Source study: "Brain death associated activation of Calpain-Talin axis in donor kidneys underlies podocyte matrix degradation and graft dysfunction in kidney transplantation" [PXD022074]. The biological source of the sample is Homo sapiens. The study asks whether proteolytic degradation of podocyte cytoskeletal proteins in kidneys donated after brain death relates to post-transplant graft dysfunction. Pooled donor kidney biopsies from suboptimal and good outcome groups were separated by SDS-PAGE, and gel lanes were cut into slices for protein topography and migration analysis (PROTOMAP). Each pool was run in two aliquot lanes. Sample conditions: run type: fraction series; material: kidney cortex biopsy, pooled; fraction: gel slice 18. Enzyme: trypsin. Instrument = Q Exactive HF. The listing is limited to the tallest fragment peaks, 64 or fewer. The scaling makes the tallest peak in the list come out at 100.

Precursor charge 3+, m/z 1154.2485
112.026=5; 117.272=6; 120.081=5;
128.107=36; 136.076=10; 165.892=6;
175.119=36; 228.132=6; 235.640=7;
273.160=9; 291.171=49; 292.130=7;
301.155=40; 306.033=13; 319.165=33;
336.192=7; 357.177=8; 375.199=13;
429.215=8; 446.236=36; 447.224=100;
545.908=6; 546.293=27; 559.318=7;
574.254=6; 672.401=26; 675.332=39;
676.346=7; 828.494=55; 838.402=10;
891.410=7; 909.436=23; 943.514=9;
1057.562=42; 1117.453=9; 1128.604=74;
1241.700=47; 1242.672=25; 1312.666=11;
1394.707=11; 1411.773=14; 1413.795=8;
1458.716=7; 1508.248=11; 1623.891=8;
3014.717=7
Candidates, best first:
- (+42.01)-LYQVEYAMEAIGHAGTC(+57.02)LGILANDGVLLAAER 90%
Modifications: acetylation on the N-terminus and carbamidomethylation on C17
Formula: C152H242N40O48S2
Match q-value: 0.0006
From protein: Proteasome subunit alpha type-4 (PSMA4, P25789)
Protein's organism: Homo sapiens
Order taken from the database: L1-Y2, M8-L18, G19-I20, G25-V26, A30-E31
Fragment matches:
112.026=5 "none"; 117.272=6 "none"; 120.081=5 "none";
128.107=36 "a1"; 136.076=10 "imm. Y"; 165.892=6 "none";
175.119=36 "y1"; 228.132=6 "QV internal"; 235.640=7 "none";
273.160=9 "none"; 291.171=49 "a2"; 292.130=7 "YQ internal";
301.155=40 "b2-H2O"; 306.033=13 "none"; 319.165=33 "b2";
336.192=7 "none"; 357.177=8 "QVE internal"; 375.199=13 "y3";
429.215=8 "b3-H2O"; 446.236=36 "y4"; 447.224=100 "b3";
545.908=6 "none"; 546.293=27 "b4"; 559.318=7 "y5";
574.254=6 "none"; 672.401=26 "y6"; 675.332=39 "b5";
676.346=7 "none"; 828.494=55 "y8"; 838.402=10 "b6";
891.410=7 "none"; 909.436=23 "b7"; 943.514=9 "y9";
1057.562=42 "y10"; 1117.453=9 "none"; 1128.604=74 "y11";
1241.700=47 "y12"; 1242.672=25 "none"; 1312.666=11 "none";
1394.707=11 "none"; 1411.773=14 "y14"; 1413.795=8 "none";
1458.716=7 "none"; 1508.248=11 "b28 2+"; 1623.891=8 "none";
3014.717=7 "none"